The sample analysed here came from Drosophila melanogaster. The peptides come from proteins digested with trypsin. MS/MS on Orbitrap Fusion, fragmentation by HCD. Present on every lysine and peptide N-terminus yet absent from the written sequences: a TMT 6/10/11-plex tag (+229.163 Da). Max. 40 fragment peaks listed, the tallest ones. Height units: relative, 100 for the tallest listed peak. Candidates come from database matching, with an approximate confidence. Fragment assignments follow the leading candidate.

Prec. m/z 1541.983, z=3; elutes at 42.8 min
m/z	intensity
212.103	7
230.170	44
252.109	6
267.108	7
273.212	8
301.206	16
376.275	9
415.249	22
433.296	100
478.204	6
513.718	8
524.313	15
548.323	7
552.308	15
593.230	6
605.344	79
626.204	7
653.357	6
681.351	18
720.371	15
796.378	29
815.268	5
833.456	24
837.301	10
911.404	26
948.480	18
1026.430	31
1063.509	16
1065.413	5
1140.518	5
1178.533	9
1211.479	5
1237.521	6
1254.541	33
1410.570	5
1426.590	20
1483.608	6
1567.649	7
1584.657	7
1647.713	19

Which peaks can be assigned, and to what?
376.28 y1, 433.30 y2, 548.32 y3, 605.34 y4, 720.37 y5, 833.46 y6, 948.48 y7, 1063.51 y8, 1178.53 y9, 1647.71 y13, 301.21 b1, 415.25 b2, 552.31 b3, 681.35 b4, 796.38 b5, 911.40 b6, 1026.43 b7, 513.72 b7^2+, 1254.54 b9, 1426.59 b11, 1483.61 b12, 1584.66 b13, 1237.52 b9-17, 273.21 a1, 524.31 a3, 653.36 a4, 212.10 int PN, 252.11 int NH, 267.11 int HE, 478.20 int PNHE, 593.23 int PNHED, 230.17 tag ion

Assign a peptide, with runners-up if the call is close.
ANHEDDDLDGDGTPNHEDEDLDGDGVPNEEDDDLDGDGK
Chance of being right: 0.99